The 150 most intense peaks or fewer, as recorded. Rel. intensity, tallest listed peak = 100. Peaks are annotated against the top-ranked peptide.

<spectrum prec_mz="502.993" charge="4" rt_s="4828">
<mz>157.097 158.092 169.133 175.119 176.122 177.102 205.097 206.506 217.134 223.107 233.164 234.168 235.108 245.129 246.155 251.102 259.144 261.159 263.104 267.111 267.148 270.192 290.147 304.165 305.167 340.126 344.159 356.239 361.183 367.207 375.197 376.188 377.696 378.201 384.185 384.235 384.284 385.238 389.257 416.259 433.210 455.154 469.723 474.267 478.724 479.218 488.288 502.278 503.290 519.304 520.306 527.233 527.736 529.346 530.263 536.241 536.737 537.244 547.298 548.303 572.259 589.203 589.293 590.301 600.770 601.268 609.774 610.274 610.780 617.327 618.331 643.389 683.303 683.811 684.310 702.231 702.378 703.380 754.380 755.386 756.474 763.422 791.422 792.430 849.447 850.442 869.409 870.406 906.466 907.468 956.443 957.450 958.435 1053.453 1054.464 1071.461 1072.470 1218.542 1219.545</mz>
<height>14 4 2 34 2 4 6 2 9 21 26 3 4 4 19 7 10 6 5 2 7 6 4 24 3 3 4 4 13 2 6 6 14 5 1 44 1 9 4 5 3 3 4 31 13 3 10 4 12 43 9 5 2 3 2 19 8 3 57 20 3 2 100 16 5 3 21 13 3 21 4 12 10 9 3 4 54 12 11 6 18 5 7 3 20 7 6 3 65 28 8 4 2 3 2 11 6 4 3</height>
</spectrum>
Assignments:
175.119,y1
246.155,y2
375.197,y3
488.288,y4
617.327,y5
754.380,y6
377.696,y6++
869.409,y7
956.443,y8
478.724,y8++
1071.461,y9
536.241,y9++
1218.542,y10
609.774,y10++
683.303,y11++
270.192,b2
384.235,b3
547.298,b4
791.422,b6
158.092,y1-NH3
469.723,y8-H2O++
1053.453,y9-H2O
527.233,y9-H2O++
600.770,y10-H2O++
367.207,b3-NH3
530.263,b4-NH3
356.239,a3
519.304,a4
763.422,a6
340.126,internal-SDH
455.154,internal-DSDH
176.122,y1 M+1
378.201,y6++ M+1
385.238,b3 M+1
520.306,a4 M+1
527.736,y9-H2O++ M+1
536.737,y9++ M+1
537.244,y9++ M+2
548.303,b4 M+1
601.268,y10-H2O++ M+1
610.274,y10++ M+1
610.780,y10++ M+2
618.331,y5 M+1
683.811,y11++ M+1
684.310,y11++ M+2
755.386,y6 M+1
792.430,b6 M+1
870.406,y7 M+1
957.450,y8 M+1
1054.464,y9-H2O M+1
1072.470,y9 M+1
1219.545,y10 M+1
Proposed peptides:
1. RLNYPFFDSDHELEAR (prob. 99%)
Formula: C90H129N25O28; Matched intensity: 47%; Taxon: Cupriavidus metallidurans; Residues whose order the peaks leave open: R1-L2
Likely interfering peptide: VGFIDIADR (2+, m/z 503.27): b2 157.097, y2 290.147, b3 304.165, y3 361.183, y4 474.267, y5 589.293, y6 702.378, y7 849.447, y8 906.466

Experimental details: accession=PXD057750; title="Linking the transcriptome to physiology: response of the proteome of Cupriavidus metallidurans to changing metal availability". The sample material stems from Cupriavidus metallidurans CH34. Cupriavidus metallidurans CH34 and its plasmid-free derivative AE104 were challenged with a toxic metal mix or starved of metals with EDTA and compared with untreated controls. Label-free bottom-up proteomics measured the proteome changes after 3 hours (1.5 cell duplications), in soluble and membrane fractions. The sample: medium: Tris-buffered mineral salt medium with sodium gluconate. Protease: trypsin. The spectra come from Orbitrap Exploris 480, and fragmentation was by HCD.